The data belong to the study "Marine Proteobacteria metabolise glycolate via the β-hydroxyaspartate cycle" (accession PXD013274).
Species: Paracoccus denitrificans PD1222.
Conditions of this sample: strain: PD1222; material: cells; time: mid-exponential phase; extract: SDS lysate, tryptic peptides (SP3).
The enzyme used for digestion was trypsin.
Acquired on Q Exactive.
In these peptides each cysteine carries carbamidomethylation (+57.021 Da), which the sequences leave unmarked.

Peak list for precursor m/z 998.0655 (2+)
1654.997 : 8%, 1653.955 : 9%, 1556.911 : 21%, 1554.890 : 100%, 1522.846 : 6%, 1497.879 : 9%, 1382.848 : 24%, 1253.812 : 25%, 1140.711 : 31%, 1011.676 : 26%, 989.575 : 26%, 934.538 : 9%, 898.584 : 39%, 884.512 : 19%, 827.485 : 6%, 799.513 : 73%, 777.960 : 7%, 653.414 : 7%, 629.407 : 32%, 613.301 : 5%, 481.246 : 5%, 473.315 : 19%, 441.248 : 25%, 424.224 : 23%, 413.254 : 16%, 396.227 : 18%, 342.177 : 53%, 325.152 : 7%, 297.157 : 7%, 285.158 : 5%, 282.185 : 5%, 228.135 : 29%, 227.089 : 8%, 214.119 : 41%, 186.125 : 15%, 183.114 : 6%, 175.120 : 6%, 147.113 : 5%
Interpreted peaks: 147.11 -> y1, 186.13 -> internal VN-CO, 214.12 -> internal VN, 228.14 -> b3, 285.16 -> internal AVN, 325.15 -> b4-NH3, 342.18 -> b4, 413.25 -> a5, 424.22 -> b5-NH3, 441.25 -> b5, 473.32 -> y4, 481.25 -> b6-NH3, 613.30 -> b7, 629.41 -> y5, 777.96 -> y14^2, 799.51 -> y7, 827.49 -> y15^2, 884.51 -> y16^2, 898.58 -> y8, 989.58 -> prec-NH3^2, 1011.68 -> y9, 1140.71 -> y10, 1253.81 -> y11, 1382.85 -> y12, 1497.88 -> y13, 1522.85 -> b15, 1554.89 -> y14, 1653.96 -> y15
Possible sequences:
1) GAVNVGDELEIVGIRPTKK | 99%
Modified residues: none
Molecular formula: C87H151N25O28
Monoisotopic mass: 1994.1160 Da
Error: +0.2 ppm
Bonds covered: 13 of 18
From protein: Elongation factor Tu (tuf1, A1B002)
Protein positions: 232-250
Species: Paracoccus denitrificans
Observed mass: 1994.116 Da
Order not shown by the fragments: G1-V3, G13-I14, P16-K18